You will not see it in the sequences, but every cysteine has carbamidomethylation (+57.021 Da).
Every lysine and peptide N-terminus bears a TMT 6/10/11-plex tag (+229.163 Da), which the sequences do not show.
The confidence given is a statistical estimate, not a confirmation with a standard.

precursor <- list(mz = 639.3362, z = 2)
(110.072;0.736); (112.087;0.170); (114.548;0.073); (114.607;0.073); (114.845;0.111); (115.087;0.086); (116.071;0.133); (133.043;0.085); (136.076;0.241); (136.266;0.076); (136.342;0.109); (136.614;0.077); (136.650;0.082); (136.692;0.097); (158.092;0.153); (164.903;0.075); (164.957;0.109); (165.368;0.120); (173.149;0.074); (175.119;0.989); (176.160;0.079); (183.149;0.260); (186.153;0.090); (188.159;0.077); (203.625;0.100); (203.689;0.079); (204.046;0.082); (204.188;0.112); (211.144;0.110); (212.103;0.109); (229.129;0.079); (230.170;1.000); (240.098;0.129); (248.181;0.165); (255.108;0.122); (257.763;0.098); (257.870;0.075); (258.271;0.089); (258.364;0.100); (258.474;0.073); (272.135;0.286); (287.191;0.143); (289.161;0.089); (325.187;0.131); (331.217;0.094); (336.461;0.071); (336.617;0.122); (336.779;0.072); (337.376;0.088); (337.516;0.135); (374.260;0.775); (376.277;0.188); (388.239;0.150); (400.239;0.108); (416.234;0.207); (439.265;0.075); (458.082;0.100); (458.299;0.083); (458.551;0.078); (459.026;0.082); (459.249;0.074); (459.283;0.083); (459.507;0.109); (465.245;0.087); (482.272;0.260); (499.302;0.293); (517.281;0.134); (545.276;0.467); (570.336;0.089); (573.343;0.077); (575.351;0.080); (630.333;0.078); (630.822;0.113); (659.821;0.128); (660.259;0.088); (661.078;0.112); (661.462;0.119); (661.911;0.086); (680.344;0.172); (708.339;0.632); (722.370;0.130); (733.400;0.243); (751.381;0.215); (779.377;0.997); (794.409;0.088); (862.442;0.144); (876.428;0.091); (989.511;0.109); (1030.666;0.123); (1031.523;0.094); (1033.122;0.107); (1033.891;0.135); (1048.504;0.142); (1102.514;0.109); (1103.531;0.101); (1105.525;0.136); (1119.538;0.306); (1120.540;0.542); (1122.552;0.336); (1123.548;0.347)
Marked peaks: 175.119 y1 | 289.161 y2 | 499.302 y4 | 570.336 y5 | 733.400 y6 | 862.442 y7 | 287.191 b1 | 416.234 b2 | 545.276 b3 | 708.339 b4 | 779.377 b5 | 876.428 b6 | 989.511 b7 | 158.092 y1-NH3 | 272.135 y2-NH3 | 482.272 y4-NH3 | 388.239 a2 | 517.281 a3 | 680.344 a4 | 751.381 a5 | 630.333 p-H2O 2+ | 630.822 p-NH3 2+ | 325.187 int. PIN | 112.087 R-NH3 immonium | 136.076 Y immonium | 230.170 tag ion
Plausible peptides:
* GEEYAPINR (secure, 99%)
Explained intensity: 43%
Species: Mus musculus
Precursor neutral mass: 1276.658 Da

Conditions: Sample source (organism): Mus musculus. Sample details: material: primary lung fibroblasts; tmt channels: control, hypoosmotic, hyperosmotic, low temperature, high temperature (duplicates) mixed in one run. Proteolytic enzyme: trypsin. Fragmentation: HCD; instrument: Q Exactive.